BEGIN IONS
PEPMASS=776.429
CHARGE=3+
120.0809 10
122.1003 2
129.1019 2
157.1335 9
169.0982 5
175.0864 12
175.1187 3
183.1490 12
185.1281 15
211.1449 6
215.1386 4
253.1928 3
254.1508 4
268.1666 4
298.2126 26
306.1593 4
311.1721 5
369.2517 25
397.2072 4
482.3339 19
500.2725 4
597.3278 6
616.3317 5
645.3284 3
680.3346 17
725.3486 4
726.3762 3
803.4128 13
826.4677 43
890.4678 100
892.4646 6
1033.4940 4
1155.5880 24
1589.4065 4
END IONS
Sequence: AIIAIITNPVNSMVPIASEVM(ox)K
Confidence: very likely
PTMs: oxidation on M21 | Elemental formula: C103H179N25O31S2 | Share of listed intensity explained: 73% | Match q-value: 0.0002 | Protein match: Malate dehydrogenase (LOC113495992, A0A7E5VRR1) | Position in protein: 140-161 | Taxon: Trichoplusia ni | Observed mass: 2326.265 Da
Marked peaks: y6 (680.33), y7++ +I (397.21), y8 +P (890.47), b2 +AI (185.13), b3 +I (298.21), b4 +A (369.25), b5 +I (482.33), y1-H2O (129.10), y6-CH4SO (616.33), y8-CH4SO (826.47), a2 (157.13), PI-CO internal (183.15), PI internal (211.14), IT internal (215.14), NPV internal (311.17), PIASEV internal (597.33)

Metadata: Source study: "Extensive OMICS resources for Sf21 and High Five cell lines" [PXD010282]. The study's record names Spodoptera frugiperda and Trichoplusia ni. Sample details: strain: High Five; material: cells; extract: tryptic peptides, high pH reversed-phase prefractionated; method: MaxQuant Andromeda peak list, HCD FTMS. Protease: trypsin. Where isotope peaks gave a fragment's charge, it was converted to its singly charged m/z.